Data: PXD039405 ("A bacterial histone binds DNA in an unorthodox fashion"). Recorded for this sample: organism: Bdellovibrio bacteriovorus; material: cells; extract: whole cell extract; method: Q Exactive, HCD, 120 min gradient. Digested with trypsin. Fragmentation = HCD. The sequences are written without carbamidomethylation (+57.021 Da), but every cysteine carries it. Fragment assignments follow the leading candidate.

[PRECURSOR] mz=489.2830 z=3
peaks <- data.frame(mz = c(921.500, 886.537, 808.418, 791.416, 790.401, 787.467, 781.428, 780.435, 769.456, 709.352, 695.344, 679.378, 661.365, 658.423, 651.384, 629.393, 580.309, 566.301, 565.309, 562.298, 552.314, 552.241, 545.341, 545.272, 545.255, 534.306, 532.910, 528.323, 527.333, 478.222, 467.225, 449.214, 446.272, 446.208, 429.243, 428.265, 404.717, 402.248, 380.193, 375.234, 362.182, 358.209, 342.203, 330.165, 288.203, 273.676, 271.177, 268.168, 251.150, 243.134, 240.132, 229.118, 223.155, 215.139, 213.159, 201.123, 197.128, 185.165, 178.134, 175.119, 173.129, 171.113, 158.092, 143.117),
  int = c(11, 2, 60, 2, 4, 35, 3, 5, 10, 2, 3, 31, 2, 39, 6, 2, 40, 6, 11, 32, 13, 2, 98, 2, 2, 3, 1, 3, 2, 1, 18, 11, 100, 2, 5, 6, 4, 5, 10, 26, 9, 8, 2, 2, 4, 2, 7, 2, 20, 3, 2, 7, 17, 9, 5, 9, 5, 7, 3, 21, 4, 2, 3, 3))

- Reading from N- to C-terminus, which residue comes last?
  R, arginine.

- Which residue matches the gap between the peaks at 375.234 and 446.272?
  The spacing comes out at 71.038. That corresponds to alanine (A), residue mass 71.037.

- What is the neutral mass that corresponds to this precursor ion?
  1464.827 Da, from (m/z − 1.00728) × 3.

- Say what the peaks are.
  175.119,y1 +R
288.203,y2 +L
375.234,y3 +S
446.272,y4 +A
545.341,y5 +V
658.423,y6 +I
787.467,y7 +E
886.537,y8 +V
251.150,b2 +HI
380.193,b3 +E
467.225,b4 +S
580.309,b5 +L
679.378,b6 +V
808.418,b7 +E
404.717,b7(2+)
921.500,b8 +I
158.092,y1-17
271.177,y2-17
358.209,y3-17
428.265,y4-18
429.243,y4-17
527.333,y5-18
769.456,y7-18
362.182,b3-18
449.214,b4-18
562.298,b5-18
661.365,b6-18
223.155,a2
552.314,a5
651.384,a6
143.117,internal VA-28
171.113,internal VA
173.129,internal SL-28
185.165,internal LV-28
201.123,internal SL
213.159,internal LV
215.139,internal IE-28
229.118,internal VE
243.134,internal IE
330.165,internal IES
342.203,internal LVE

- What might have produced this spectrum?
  {"HIESLVEIVASLR": "99%"}

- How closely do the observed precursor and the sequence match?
  m/z calculated: 489.2840. Resulting error: -1.9 ppm.